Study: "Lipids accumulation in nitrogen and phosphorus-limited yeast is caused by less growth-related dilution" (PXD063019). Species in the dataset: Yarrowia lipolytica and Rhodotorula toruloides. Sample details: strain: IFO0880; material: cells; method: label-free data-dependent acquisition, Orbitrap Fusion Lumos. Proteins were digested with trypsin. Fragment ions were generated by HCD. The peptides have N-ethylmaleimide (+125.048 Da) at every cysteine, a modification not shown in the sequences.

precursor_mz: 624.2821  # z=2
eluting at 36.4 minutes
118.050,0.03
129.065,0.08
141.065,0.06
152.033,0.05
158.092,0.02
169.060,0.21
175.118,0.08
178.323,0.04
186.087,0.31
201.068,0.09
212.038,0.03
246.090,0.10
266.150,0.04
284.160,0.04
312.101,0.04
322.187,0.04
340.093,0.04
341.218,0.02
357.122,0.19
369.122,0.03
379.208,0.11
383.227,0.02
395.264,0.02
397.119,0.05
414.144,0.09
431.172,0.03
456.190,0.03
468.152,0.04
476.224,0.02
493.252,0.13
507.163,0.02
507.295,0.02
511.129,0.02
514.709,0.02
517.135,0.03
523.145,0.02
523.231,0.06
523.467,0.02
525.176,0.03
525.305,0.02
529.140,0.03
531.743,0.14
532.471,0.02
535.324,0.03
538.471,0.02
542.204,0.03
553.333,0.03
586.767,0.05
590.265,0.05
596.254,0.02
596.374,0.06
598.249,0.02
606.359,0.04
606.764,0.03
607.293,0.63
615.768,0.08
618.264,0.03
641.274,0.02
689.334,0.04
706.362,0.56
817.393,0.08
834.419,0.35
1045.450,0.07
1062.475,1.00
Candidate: GQCQVNNGFR
Assignment confidence: 99%
Could also be: none in contention
Chemical formula: C51H78N18O17S
Theoretical neutral mass: 1246.5513 Da
Error: -1.3 ppm
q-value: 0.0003
Precursor neutral mass: 1246.550 Da
Order taken from the database: G1-Q2
Assignments: a2 (158.09); b2-NH3 (169.06); y1 (175.12); b2 (186.09); y2 (322.19); internal-QC (357.12); y3 (379.21); b3-NH3 (397.12); b3 (414.14); internal-CQV (456.19); y4-NH3 (476.22); y4 (493.25); y8-NH3 2+ (523.23); b4-NH3 (525.18); y8 2+ (531.74); b4 (542.20); y5-NH3 (590.27); y5 (607.29); precursor-NH3 2+ (615.77); b5 (641.27); y6-NH3 (689.33); y6 (706.36); y7-NH3 (817.39); y7 (834.42); y8-NH3 (1045.45); y8 (1062.48)